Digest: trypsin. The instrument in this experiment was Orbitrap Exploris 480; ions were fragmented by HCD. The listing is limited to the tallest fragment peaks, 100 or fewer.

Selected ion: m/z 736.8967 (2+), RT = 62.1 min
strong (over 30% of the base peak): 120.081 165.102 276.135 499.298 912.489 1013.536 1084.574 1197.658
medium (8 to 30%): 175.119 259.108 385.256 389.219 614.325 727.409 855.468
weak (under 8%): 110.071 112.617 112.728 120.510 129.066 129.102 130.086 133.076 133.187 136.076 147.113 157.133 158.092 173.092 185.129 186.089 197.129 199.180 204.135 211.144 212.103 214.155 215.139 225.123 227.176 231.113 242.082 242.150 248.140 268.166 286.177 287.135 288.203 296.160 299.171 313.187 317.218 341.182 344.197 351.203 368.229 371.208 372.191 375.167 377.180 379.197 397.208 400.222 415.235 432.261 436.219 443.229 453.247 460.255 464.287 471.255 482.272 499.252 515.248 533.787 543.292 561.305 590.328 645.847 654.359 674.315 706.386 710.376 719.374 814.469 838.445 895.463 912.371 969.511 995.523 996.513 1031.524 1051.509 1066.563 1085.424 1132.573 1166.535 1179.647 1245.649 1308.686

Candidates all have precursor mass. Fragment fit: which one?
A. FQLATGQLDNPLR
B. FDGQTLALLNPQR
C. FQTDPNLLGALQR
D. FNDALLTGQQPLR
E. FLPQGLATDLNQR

A = FQLATGQLDNPLR.

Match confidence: 0.99
Interpreted peaks:
* 175.119 = y1
* 288.203 = y2
* 385.256 = y3
* 499.298 = y4
* 614.325 = y5
* 727.409 = y6
* 855.468 = y7
* 912.489 = y8
* 1013.536 = y9
* 1084.574 = y10
* 1197.658 = y11
* 276.135 = b2
* 389.219 = b3
* 460.255 = b4
* 561.305 = b5
* 158.092 = y1-NH3
* 368.229 = y3-NH3
* 482.272 = y4-NH3
* 838.445 = y7-NH3
* 895.463 = y8-NH3
* 995.523 = y9-H2O
* 996.513 = y9-NH3
* 1066.563 = y10-H2O
* 533.787 = y10-H2O^2
* 1179.647 = y11-H2O
* 590.328 = y11-H2O^2
* 1308.686 = y12-NH3
* 654.359 = y12-H2O^2
* 259.108 = b2-NH3
* 371.208 = b3-H2O
* 372.191 = b3-NH3
* 443.229 = b4-NH3
* 543.292 = b5-H2O
* 248.140 = a2
* 432.261 = a4
* 157.133 = int. LA-CO
* 173.092 = int. AT
* 185.129 = int. LA
* 186.089 = int. GQ
* 211.144 = int. PL
* 212.103 = int. NP
* 214.155 = int. QL-CO
* 242.150 = int. QL
* 268.166 = int. LAT-H2O
* 286.177 = int. LAT
* 287.135 = int. TGQ
* 299.171 = int. GQL
* 313.187 = int. QLA
* 400.222 = int. TGQL
* 120.081 = imm F
Further peaks fit a co-eluting peptide: ILITGC[+57.0215]PLAGVTEK, charge 2, m/z 736.41; its peaks: y1 147.113, b2 227.176, y8 814.469, y10 1031.524, y11 1132.573, y12 1245.649